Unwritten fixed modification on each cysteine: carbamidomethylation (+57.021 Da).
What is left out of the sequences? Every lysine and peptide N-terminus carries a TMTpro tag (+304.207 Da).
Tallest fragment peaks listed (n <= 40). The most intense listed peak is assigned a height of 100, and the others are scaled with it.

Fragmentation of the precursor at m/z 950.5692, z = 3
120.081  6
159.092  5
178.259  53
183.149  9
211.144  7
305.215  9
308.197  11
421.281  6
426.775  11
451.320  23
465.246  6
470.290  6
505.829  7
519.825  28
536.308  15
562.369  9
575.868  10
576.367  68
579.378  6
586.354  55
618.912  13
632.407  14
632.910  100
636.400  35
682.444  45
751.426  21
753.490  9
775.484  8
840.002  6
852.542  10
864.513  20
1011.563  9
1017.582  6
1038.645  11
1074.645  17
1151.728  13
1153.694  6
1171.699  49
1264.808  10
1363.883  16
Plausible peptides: {"KDSVLLVWEPPIIDGGAK": "firm"}
Precursor mass error: -0.9 ppm
Bond coverage: 14 of 17
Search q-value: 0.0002
Protein match: Titin (Ttn, A2ASS6)
Residues: 25918-25935
Precursor neutral mass: 2848.686 Da
Order not fixed by the main ion series: K1-D2, P11-I12, G16-A17
Ions assigned: 632.910 [b6^2], 576.367 [b5^2], 586.354 [y9^2], 1171.699 [y9], 682.444 [b7^2], 636.400 [y4], 519.825 [b4^2], 451.320 [y1], 751.426 [y5], 864.513 [y6], 1074.645 [y8], 1363.883 [b7], 536.308 [internal-PPIID], 1151.728 [b5], 426.775 [b2^2], 1038.645 [b4], 308.197 [internal-PPI], 852.542 [b2], 1264.808 [b6], 183.149 [internal-PI-CO], 305.215 [whole tag], 775.484 [b8^2], 211.144 [internal-PI], 840.002 [b9^2], 470.290 [b3^2], 579.378 [y3], 421.281 [internal-PPII], 1153.694 [y9-H2O], 159.092 [immonium W]

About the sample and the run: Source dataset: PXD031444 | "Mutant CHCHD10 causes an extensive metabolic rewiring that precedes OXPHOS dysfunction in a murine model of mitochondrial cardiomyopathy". Organism(s): Mus musculus. Recorded for this sample: material: heart. Digestion was done with trypsin. How were the spectra acquired? On Orbitrap Fusion Lumos, using HCD.